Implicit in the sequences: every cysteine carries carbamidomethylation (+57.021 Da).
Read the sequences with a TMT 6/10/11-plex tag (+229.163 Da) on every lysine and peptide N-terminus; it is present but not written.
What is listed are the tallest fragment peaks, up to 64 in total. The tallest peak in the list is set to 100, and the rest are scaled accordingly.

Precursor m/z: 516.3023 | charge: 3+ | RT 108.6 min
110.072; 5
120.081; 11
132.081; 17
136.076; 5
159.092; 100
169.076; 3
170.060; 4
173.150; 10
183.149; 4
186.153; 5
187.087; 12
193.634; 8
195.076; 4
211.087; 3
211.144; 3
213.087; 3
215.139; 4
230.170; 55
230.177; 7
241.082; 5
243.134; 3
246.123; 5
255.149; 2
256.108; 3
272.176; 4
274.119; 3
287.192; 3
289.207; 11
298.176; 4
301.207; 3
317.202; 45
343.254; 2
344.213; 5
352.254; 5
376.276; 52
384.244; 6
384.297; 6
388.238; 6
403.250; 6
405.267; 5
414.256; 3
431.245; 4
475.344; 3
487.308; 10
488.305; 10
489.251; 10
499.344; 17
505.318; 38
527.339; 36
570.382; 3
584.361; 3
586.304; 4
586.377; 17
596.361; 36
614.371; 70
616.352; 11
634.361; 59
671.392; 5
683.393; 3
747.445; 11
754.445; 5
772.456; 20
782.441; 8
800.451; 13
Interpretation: SPLSWIEEK, 0.99
Formula: C66[13C]8H117N13[15N]2O20; Calculated mass: 1545.8808 Da; Backbone bonds with an ion: 8 of 8; Protein's organism: Homo sapiens; Measured neutral mass: 1545.885 Da; Stretches of unproven order: none
Fragment annotation: 159.09 W immonium, 183.15 internal PL-CO, 211.14 internal PL, 215.14 internal IE-CO, 230.17 cleaved tag, 243.13 internal IE, 246.12 internal SW-CO, 256.11 internal SW-H2O, 274.12 internal SW, 289.21 a1+, 298.18 internal PLS, 317.20 b1+, 376.28 y1+, 414.26 b2+, 487.31 y2-H2O+, 499.34 a3+, 505.32 y2+, 527.34 b3+, 586.38 a4+, 596.36 b4-H2O+, 614.37 b4+, 616.35 y3-H2O+, 634.36 y3+, 747.45 y4+, 772.46 a5+, 782.44 b5-H2O+, 800.45 b5+

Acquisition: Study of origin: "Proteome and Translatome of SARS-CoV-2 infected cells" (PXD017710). The sample was sourced from Homo sapiens. Experimental condition: run type: fraction series; material: cells; fraction: 5. The peptides result from digestion with trypsin. Instrument: Q Exactive HF, HCD.